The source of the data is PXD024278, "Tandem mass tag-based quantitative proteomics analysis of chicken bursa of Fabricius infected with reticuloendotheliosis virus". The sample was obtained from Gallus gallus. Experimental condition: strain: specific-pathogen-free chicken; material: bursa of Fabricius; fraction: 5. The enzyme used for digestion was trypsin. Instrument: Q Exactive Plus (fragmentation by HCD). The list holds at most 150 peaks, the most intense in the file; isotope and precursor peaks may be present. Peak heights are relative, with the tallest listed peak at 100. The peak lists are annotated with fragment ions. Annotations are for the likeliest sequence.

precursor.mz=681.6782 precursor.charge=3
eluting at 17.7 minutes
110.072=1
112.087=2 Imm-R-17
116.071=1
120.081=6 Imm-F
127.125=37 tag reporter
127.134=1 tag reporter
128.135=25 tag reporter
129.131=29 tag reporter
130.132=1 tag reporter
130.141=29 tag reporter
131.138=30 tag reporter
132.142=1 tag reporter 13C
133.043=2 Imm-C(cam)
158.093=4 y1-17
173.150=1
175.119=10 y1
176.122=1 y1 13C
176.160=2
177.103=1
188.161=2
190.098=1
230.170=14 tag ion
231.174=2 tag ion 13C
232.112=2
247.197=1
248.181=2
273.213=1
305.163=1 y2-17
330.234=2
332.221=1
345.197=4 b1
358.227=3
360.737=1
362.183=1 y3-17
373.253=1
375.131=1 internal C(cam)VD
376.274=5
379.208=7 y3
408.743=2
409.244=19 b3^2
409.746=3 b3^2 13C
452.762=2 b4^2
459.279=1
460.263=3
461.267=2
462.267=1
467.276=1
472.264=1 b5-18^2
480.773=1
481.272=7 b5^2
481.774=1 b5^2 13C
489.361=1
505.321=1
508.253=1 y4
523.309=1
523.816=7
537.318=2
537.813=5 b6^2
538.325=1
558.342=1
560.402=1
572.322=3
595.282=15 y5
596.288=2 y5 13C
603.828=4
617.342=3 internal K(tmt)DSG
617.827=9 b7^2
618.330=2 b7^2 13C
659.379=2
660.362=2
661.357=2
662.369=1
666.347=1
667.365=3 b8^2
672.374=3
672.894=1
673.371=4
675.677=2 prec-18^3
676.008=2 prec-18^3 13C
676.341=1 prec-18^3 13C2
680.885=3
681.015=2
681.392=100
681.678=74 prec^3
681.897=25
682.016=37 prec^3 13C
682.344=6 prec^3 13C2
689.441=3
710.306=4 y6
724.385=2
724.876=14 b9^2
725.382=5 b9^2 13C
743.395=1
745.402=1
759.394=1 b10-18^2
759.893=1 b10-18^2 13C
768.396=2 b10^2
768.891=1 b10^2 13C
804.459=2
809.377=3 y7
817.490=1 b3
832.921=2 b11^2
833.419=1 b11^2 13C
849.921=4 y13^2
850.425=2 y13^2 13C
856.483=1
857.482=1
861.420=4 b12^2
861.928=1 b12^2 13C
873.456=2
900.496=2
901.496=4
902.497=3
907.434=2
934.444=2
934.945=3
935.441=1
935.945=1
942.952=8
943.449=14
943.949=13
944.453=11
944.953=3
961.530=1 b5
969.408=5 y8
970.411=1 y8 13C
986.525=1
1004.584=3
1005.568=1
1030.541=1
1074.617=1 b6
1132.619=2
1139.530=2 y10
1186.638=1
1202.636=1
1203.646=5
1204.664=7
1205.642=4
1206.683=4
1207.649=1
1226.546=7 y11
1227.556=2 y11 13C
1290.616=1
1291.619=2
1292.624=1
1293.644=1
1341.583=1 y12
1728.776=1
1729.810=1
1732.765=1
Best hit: (tmt)-DK(tmt)DSGIC(cam)VDSEGFR, probability 0.99
Chemical formula: C80[13C]8H141N21[15N]2O30S
Calculated monoisotopic mass: 2042.0144 Da
Backbone bonds with an ion: 13 of 13
Measured neutral mass: 2042.013 Da